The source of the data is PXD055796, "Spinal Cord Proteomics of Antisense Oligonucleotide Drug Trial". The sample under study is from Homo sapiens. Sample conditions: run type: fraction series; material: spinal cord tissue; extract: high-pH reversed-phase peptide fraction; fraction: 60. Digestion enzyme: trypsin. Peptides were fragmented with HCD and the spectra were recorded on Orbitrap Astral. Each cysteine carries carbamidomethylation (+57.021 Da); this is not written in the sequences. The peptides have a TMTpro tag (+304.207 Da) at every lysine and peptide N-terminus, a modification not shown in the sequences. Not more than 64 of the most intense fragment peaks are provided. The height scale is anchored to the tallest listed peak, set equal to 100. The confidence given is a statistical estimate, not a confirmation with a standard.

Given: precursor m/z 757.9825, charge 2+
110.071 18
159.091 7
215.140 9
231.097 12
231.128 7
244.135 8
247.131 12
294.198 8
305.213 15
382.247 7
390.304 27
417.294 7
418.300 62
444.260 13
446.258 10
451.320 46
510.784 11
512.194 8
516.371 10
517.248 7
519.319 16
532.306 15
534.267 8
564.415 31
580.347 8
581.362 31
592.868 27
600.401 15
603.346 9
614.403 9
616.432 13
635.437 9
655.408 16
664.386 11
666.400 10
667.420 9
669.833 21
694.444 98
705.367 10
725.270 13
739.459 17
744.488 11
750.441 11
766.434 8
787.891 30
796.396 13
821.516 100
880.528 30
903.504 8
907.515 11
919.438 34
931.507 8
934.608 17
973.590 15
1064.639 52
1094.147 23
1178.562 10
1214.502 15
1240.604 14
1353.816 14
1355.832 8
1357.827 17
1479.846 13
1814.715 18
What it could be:
1. LYLWALK: 99%
Mods: only the fixed ones
Chemical formula: C63[13C]14H121N11[15N]4O15
Calculated mass: 1513.9518 Da
Matched intensity: 45%
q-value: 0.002
Organism: Homo sapiens
Residues the ladder does not order: none
Matched peaks:
451.320 → y(1)
564.415 → y(2)
635.437 → y(3)
821.516 → y(4)
934.608 → y(5)
418.300 → b(1)
581.362 → b(2)
694.444 → b(3)
880.528 → b(4)
1064.639 → b(6)
390.304 → a(1)
534.267 → int. YLWA
159.091 → immonium W
305.213 → cleaved tag